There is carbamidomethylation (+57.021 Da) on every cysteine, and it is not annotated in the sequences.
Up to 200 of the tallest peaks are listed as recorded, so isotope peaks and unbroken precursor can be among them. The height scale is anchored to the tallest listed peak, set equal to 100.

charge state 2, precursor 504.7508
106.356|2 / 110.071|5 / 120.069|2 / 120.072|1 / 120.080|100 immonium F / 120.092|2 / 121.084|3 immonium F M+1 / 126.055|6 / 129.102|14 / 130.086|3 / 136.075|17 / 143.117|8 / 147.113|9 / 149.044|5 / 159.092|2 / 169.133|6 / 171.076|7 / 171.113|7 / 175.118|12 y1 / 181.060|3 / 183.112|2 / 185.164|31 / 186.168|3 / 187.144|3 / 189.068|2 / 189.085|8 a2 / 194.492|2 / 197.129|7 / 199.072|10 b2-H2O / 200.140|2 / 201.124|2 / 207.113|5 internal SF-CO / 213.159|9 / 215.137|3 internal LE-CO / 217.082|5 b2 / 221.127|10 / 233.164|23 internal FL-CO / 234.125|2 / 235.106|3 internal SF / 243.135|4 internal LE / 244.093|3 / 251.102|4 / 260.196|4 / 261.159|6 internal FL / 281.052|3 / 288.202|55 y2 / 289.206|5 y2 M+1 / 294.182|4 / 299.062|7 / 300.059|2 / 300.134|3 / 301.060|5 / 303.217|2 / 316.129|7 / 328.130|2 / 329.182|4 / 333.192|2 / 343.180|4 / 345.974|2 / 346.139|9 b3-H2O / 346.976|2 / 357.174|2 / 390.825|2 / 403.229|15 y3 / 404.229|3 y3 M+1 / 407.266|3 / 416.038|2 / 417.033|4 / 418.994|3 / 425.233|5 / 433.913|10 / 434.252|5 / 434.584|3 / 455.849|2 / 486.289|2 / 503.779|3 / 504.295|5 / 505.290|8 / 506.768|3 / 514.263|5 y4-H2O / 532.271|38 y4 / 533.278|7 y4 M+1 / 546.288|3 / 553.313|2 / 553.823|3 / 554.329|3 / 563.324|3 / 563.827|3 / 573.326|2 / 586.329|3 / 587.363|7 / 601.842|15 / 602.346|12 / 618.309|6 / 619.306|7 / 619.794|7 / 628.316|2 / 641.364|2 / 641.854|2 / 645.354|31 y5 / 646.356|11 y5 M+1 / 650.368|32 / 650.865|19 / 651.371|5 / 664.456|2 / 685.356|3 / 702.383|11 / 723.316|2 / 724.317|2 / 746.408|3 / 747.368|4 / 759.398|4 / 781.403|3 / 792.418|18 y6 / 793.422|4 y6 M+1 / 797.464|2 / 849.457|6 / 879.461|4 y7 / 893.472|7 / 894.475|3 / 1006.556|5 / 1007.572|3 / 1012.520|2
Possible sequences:
* ESFLEDIR (prob. 0.99)
Formula: C44H69N11O16 | Calculated monoisotopic mass: 1007.4924 Da | Mass error: -5.3 ppm | Neutral mass: 1007.487 Da | Stretches of unproven order: none
Probable co-eluting peptide: VLPPVIFKDENLK (3+, m/z 504.63): y1 (147.113); b2 (213.159); y2 (260.196); b4 (407.266); y5 (618.309); y6 (746.408); y7 (893.472); y8 (1006.556)

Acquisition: The sample comes from Cricetulus griseus. Conditions of this sample: strain: CHO-K1 (monoclonal antibody producing); material: cells; medium: SFM-II; treatment: temperature shift to 31 °C. The sample was digested using trypsin. Instrument and fragmentation method: Orbitrap Eclipse, HCD.